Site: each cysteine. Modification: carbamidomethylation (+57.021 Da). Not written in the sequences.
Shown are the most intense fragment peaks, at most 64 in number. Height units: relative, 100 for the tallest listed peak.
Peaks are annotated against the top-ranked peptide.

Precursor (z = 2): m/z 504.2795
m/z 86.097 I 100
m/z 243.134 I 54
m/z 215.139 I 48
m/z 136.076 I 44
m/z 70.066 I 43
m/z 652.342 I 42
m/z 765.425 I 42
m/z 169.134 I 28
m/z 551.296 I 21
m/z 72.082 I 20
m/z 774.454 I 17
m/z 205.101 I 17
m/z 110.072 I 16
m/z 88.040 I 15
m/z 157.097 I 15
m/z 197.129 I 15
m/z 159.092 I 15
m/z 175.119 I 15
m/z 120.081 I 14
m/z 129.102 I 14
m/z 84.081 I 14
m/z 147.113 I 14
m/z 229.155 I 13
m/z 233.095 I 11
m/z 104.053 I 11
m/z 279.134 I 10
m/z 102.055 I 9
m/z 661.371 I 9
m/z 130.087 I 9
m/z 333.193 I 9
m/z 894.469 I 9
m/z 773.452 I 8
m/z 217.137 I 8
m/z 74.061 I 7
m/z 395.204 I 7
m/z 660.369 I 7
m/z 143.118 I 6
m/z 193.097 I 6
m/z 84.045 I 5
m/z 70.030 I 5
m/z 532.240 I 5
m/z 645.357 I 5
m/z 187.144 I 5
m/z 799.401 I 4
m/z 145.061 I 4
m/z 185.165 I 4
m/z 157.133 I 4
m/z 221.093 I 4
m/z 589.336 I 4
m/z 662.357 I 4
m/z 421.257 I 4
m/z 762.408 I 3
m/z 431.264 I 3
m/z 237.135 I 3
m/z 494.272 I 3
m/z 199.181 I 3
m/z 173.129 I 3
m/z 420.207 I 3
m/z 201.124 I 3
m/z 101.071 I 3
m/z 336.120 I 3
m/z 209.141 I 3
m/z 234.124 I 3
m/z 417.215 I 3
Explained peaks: y1 +R (175.119), y3 +GY (395.204), y4 +V (494.272), y5 +G (551.296), y6 +T (652.342), y7 +I (765.425), y8 +E (894.469), b2 +LE (243.134), a2 (215.139), internal GV-CO (129.102), internal GV (157.097), internal GY-CO (193.097), internal GY (221.093), imm V (72.082), imm T (74.061), imm E-H2O (84.045), imm L/I (86.097), imm E (102.055), imm Y (136.076)
Suggested sequence: LEITGVGYR
How sure: firm
Modifications: none | Elemental formula: C45H74N12O14 | Theoretical neutral mass: 1006.5447 Da

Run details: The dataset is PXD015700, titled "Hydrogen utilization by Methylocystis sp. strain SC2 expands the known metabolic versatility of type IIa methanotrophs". This sample is of Methylocystis hydrogenophila origin. Sample details: strain: SC2; material: cells. Proteins were digested with trypsin. The instrument was Q Exactive.